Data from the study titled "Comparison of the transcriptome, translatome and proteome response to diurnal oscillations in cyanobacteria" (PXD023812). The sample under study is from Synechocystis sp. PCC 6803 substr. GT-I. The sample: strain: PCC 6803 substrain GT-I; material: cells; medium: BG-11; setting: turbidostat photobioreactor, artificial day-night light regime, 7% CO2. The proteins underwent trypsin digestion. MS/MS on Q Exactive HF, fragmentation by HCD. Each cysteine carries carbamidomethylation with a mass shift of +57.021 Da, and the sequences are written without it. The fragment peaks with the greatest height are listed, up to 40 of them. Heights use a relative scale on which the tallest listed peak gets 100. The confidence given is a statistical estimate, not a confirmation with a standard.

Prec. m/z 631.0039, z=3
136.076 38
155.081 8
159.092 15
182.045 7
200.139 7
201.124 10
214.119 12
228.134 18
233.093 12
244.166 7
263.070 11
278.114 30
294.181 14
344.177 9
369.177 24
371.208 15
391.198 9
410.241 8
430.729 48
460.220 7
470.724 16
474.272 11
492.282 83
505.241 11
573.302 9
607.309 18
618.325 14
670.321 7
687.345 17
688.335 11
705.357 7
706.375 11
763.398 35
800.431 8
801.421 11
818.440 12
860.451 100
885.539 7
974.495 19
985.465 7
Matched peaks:
| m/z | ion |
|---|---|
| 294.181 | y2 |
| 492.282 | y4 |
| 607.309 | y5 |
| 706.375 | y6 |
| 763.398 | y7 |
| 860.451 | y8 |
| 430.729 | y8 2+ |
| 974.495 | y9 |
| 278.114 | b2 |
| 391.198 | b3 |
| 505.241 | b4 |
| 618.325 | b5 |
| 705.357 | b6 |
| 818.440 | b7 |
| 474.272 | y4-H2O |
| 687.345 | b6-H2O |
| 688.335 | b6-NH3 |
| 800.431 | b7-H2O |
| 801.421 | b7-NH3 |
| 155.081 | internal PG |
| 200.139 | internal NL-CO |
| 201.124 | internal IS |
| 214.119 | internal VN |
| 228.134 | internal NL |
| 369.177 | internal PGVD |
| 136.076 | Y immonium |
Suggested sequence: YNLNISLVNPGVDPTFK
Est. probability: 99%
Competing matches: none in contention
Modified residues: none
Theoretical neutral mass: 1889.9887 Da
Mass error: +0.6 ppm
Matched intensity: 81%
Backbone bonds with an ion: 13 of 16
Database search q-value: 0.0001
Protein: Phosphoglucomutase (pgm, P74643)
Location: 273-289
Precursor neutral mass: 1889.990 Da